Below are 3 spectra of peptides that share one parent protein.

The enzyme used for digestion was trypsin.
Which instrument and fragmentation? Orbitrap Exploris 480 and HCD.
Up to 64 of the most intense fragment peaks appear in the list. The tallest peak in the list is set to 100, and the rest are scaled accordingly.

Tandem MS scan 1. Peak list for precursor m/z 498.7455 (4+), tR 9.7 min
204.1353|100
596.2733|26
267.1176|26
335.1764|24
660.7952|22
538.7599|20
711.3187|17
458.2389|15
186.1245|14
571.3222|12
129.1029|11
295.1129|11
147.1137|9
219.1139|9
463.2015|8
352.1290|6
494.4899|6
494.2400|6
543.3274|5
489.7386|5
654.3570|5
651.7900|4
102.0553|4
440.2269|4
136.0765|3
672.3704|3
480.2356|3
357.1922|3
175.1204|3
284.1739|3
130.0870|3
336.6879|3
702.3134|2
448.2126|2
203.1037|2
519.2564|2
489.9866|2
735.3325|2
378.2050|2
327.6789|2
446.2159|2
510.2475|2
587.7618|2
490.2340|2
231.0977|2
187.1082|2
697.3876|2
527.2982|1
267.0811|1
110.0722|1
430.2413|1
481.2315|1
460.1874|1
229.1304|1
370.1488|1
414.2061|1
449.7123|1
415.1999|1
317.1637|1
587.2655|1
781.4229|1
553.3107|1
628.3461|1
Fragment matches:
102.0553,immonium E
175.1204,y(1)
327.6789,b(6)-H2O^2
336.6879,b(6)^2
357.1922,b(3)
430.2413,a(4)
440.2269,b(4)-H2O
446.2159,y(8)^2
448.2126,y(4)
449.7123,b(8)-H2O^2
458.2389,b(4)
494.2400,parent-H2O^4
494.4899,parent-NH3^4
510.2475,y(9)^2
519.2564,y(5)
538.7599,y(10)^2
543.3274,a(5)
553.3107,b(5)-H2O
571.3222,b(5)
587.2655,y(11)-H2O^2
587.7618,y(11)-NH3^2
596.2733,y(11)^2
651.7900,y(12)-H2O^2
654.3570,b(6)-H2O
660.7952,y(12)^2
672.3704,b(6)
702.3134,y(13)-H2O^2
711.3187,y(13)^2
735.3325,y(7)
Proposed peptide: RAETLTEDGQRSEASGER
Confidence: high, 99%

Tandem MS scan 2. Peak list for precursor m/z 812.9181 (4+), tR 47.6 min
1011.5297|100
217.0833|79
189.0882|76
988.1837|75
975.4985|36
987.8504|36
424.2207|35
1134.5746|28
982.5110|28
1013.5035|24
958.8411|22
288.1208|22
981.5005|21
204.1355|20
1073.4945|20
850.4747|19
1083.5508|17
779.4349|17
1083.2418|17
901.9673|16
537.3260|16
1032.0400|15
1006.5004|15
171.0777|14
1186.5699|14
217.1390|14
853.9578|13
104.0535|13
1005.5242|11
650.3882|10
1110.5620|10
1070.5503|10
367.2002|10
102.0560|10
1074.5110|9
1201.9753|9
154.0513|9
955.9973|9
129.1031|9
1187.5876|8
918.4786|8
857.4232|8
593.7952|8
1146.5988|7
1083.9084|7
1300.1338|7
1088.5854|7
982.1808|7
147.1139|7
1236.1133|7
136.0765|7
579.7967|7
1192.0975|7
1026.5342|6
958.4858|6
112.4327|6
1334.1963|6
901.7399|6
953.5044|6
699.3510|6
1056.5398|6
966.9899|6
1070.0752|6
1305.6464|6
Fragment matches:
102.0560,immonium E
104.0535,immonium M
129.1031,y(1)-H2O
136.0765,immonium Y
147.1139,y(1)
189.0882,a(2)
204.1355,y(2)
217.0833,b(2)
288.1208,b(3)
367.2002,y(3)
424.2207,y(4)
593.7952,b(11)^2
650.3882,y(6)
779.4349,y(7)
850.4747,y(8)
853.9578,y(15)^2
918.4786,y(16)^2
958.8411,y(25)^3
966.9899,y(17)-NH3^2
975.4985,y(17)^2
987.8504,y(26)^3
988.1837,y(26)^3 M+1
1011.5297,y(27)^3
1013.5035,b(18)^2
1032.0400,y(18)^2
1073.4945,b(10)
1083.5508,parent^3
1088.5854,y(19)^2
1110.5620,y(10)
1134.5746,b(20)^2
1186.5699,b(11)
1300.1338,b(23)^2
Proposed peptide: SEASGERLQDLLNEARQQLEMAELLGYGK
Confidence: high, 99%

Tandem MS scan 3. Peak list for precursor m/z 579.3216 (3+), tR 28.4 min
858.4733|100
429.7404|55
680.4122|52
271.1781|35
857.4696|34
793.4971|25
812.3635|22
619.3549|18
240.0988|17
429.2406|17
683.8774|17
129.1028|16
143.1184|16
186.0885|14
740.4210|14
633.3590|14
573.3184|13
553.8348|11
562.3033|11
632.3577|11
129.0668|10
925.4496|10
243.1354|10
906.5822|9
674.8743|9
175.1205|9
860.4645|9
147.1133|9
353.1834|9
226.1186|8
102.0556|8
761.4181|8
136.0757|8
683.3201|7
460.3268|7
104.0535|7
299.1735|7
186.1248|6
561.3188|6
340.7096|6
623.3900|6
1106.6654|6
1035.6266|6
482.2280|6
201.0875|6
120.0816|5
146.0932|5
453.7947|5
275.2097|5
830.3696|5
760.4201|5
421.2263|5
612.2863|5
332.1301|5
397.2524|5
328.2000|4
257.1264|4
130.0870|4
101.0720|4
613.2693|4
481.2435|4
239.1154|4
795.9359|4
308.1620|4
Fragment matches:
101.0720,a(1)
102.0556,immonium E
104.0535,immonium M
129.1028,y(1)-H2O
130.0870,y(1)-NH3
136.0757,immonium Y
147.1133,y(1)
186.1248,GK internal
201.0875,AE internal
239.1154,b(2)-H2O
240.0988,b(2)-NH3
243.1354,LE internal
257.1264,b(2)
275.2097,y(2)
332.1301,EMA internal
340.7096,y(6)^2
353.1834,b(3)-NH3
397.2524,y(7)^2
453.7947,y(8)^2
460.3268,y(4)
481.2435,b(4)-H2O
482.2280,b(4)-NH3
553.8348,y(10)^2
573.3184,parent-H2O^3
612.2863,b(5)-H2O
613.2693,b(5)-NH3
619.3549,y(11)^2
623.3900,y(5)
674.8743,y(12)-H2O^2
680.4122,y(6)
683.3201,b(6)-H2O
683.8774,y(12)^2
740.4210,y(13)^2
793.4971,y(7)
795.9359,y(14)-NH3^2
812.3635,b(7)-H2O
830.3696,b(7)
906.5822,y(8)
925.4496,b(8)-H2O
1035.6266,y(9)
1106.6654,y(10)
Proposed peptide: QQLEMAELLGYGKKK
Confidence: high, 99%
Probably mixed in: AGGIPQAMAALR, 2+, precursor 578.32. Ions: b(2) 129.0668, y(1) 175.1205, b(3) 186.0885, b(4) 299.1735, y(5) 561.3188, y(6) 632.3577, y(7) 760.4201, y(8) 857.4696

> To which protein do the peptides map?
YfdX protein (C3Y92_06060, A0A4P6HNT1, Solidesulfovibrio carbinolicus).

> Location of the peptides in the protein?
RAETLTEDGQRSEASGER (217-234), SEASGERLQDLLNEARQQLEMAELLGYGK (228-256), QQLEMAELLGYGKKK (244-258).

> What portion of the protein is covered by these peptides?
They cover 14% of the protein, 42 of its 295 residues.